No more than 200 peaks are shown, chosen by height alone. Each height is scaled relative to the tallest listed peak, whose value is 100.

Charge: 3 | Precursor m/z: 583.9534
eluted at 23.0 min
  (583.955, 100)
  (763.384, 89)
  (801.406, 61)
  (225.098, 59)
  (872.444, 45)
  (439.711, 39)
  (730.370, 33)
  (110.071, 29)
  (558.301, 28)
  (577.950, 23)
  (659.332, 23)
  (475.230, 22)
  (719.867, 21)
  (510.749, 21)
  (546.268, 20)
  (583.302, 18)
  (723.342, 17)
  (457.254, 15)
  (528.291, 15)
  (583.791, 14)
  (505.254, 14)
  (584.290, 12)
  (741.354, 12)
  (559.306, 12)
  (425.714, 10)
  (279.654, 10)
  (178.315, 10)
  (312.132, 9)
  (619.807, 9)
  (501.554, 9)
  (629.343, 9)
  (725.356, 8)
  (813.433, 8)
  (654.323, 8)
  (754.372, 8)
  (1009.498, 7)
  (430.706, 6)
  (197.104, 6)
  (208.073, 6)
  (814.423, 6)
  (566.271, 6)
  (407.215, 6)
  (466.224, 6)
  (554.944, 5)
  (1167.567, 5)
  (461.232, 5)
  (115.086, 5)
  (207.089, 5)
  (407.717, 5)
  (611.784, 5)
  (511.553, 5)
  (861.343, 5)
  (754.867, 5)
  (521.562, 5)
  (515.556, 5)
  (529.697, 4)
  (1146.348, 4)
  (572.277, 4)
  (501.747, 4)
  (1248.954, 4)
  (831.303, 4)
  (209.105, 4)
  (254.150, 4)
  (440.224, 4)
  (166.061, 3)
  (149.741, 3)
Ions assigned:
y(4)	457.254
y(5)	528.291
y(6)	659.332
y(7)	730.370
y(8)	801.406
y(9)	872.444
y(10)	1009.498
y(10)++	505.254
y(12)	1167.567
y(13)++	619.807
y(15)++	719.867
y(16)++	763.384
y(17)+++	554.944
b(2)	225.098
b(3)	312.132
b(8)	741.354
b(9)++	439.711
b(10)++	475.230
b(11)++	510.749
b(12)++	546.268
b(13)++	611.784
y(4)-NH3	440.224
y(16)-H2O++	754.372
b(2)-H2O	207.089
b(8)-H2O	723.342
b(9)-H2O++	430.706
b(10)-H2O++	466.224
b(11)-H2O++	501.747
a(2)	197.104
p-H2O+++	577.950
p+++	583.955
internal AH	209.105
imm H	110.071
p+++ 13C	584.290
y(16)-H2O++ 13C	754.867
Interpretation: SHSSLASAHAAAMAPQGR
Conf.: 0.99
Other contenders: -
Calculated mass: 1748.8376 Da
Error: +0.4 ppm
Explained intensity: 77%
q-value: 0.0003
Stretches of unproven order: S4-L5, S7-A8, P15-R18

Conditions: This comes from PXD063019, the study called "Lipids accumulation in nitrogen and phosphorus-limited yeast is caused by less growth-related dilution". The study covers Yarrowia lipolytica and Rhodotorula toruloides. Sample conditions: strain: IFO0880; material: cells; method: label-free data-dependent acquisition, Orbitrap Fusion Lumos. Proteins were digested with trypsin. Precursors were fragmented using HCD.